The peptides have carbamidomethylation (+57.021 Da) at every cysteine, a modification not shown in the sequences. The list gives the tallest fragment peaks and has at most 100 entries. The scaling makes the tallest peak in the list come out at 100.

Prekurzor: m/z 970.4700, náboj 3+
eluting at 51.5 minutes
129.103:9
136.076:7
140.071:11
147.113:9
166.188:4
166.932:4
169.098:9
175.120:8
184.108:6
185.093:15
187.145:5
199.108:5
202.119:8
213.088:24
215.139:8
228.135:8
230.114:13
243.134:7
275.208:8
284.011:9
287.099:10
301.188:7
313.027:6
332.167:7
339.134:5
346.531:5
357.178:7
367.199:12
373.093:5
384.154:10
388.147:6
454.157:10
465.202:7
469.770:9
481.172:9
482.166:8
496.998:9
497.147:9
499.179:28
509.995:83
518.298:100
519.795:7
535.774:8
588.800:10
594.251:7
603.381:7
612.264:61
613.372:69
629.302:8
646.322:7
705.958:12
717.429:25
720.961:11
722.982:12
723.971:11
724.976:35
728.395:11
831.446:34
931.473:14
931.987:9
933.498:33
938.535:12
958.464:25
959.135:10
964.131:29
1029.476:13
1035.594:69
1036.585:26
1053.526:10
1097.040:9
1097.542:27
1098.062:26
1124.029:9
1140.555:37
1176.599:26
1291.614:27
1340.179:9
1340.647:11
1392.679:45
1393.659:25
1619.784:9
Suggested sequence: QTGDNLSSMLLENLTDNESENTNLKK with an M+1 precursor [0.75]; else QTGDN[Deamidated]LSSMLLENLTDNESENTNLKK [0.10]
Deamidation and a 13C precursor both add about 1 Da.
Source protein: Protein BCAP (ODF2L, Q9ULJ1); Protein positions: 124-149; Protein's organism: Homo sapiens; Precursor neutral mass: 2908.388 Da (M+1 peak)
Fragment annotation (first sequence):
147.113: y1
275.208: y2
603.381: y5
717.429: y6
933.498: y8
1176.599: y10
588.800: y10 2+
1291.614: y11
646.322: y11 2+
1392.679: y12
1619.784: y14
931.473: y16 2+
1053.526: y18 2+
1097.040: y19 2+
1140.555: y20 2+
230.114: b2
129.103: y1-H2O
213.088: b2-NH3
384.154: b4-H2O
499.179: b5-NH3
612.264: b6-NH3
1029.476: b10-H2O
202.119: a2
964.131: p-H2O 3+
287.099: internal GDN
332.167: internal SML
357.178: internal LEN
388.147: internal TGDN
1097.542: y19 2+ 13C

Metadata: The biological source of the sample is Homo sapiens. Proteins were digested with trypsin. Fragmentation was carried out by HCD.